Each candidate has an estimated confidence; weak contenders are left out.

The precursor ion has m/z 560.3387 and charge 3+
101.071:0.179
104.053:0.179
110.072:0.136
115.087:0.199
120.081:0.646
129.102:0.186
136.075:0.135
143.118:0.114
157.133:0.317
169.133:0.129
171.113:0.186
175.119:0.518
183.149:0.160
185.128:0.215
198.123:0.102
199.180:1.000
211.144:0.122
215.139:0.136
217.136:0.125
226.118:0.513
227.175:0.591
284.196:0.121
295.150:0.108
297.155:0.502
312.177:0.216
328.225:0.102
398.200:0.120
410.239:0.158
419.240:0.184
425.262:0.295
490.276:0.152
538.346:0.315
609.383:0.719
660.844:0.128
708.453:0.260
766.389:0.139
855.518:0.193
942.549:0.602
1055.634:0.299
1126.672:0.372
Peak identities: y1 175.119, y2 312.177, y3 425.262, y4 538.346, y5 609.383, y6 708.453, y7 855.518, y8 942.549, y9 1055.634, y10 1126.672, b2 227.175, b3 328.225, y2-NH3 295.150, a2 199.180, int(VA-CO) 143.118, int(AL-CO) 157.133, int(VA) 171.113, int(AL) 185.128, int(PQ-CO) 198.123, int(LT) 215.139, int(PQ) 226.118, int(VAL) 284.196, int(PQA) 297.155, int(TPQA) 398.200, int(PQAL) 410.239, imm Q 101.071, imm H 110.072, imm F 120.081
Likeliest peptide: ILTPQALSFVALLHR [very strong, 99%]
Theoretical neutral mass: 1677.9930 Da
Error: +0.7 ppm
Matched intensity: 83%
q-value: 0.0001
Protein match: Malate synthase, glyoxysomal (acu-9, P28345)
Position in protein: 24-38
Precursor neutral mass: 1677.994 Da
Residues whose order the peaks leave open: P4-Q5

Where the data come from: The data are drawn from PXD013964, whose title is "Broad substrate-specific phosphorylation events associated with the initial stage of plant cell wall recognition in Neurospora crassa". The sample was sourced from Neurospora crassa. The sample: strain: FGSC 2489; genotype: wild type; medium: Vogel's salts, pre-grown on 2% sucrose; treatment: glucomannodextrins; dose: 2 mM; time: 2 minute. Cleavage enzyme: trypsin. The peptides were measured on Q Exactive.